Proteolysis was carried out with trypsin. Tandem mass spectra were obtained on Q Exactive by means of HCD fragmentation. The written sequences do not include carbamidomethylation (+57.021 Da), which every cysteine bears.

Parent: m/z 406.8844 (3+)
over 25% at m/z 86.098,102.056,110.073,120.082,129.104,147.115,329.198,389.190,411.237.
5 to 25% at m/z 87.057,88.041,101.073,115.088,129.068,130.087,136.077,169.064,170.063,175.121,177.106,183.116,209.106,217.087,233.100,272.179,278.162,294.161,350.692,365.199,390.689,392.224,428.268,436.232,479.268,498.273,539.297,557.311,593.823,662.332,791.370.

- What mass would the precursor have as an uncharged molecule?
  1217.631 Da, obtained as 3 × (m/z − 1.00728).

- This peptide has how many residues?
  A total of 12 residues.

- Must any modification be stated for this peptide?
  No, nothing to report.

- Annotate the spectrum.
  175.121 is y1, 272.179 is y2, 329.198 is y3, 428.268 is y4, 557.311 is y5, 129.068 is b2, 365.199 is b4, 436.232 is b5, 662.332 is b7, 791.370 is b8, 411.237 is y4-NH3, 539.297 is y5-H2O, 101.073 is a2, 294.161 is internal-GVH, 102.056 is immonium E, 110.073 is immonium H

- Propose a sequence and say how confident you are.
  AGVHAPEEVGPR
Confidence: 99%
Close rivals: none

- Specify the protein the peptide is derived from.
  Vacuolar ATPase assembly protein VMA22 (VMA22, Q96NT0), residues 86 to 97.

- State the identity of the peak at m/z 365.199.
  m/z 365.199 is labelled b4, which refers to the first 4 residues (AGVH), charge 1+.

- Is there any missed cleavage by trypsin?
  No.

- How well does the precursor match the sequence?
  Theoretical m/z = 406.8790, thus error = +13.2 ppm.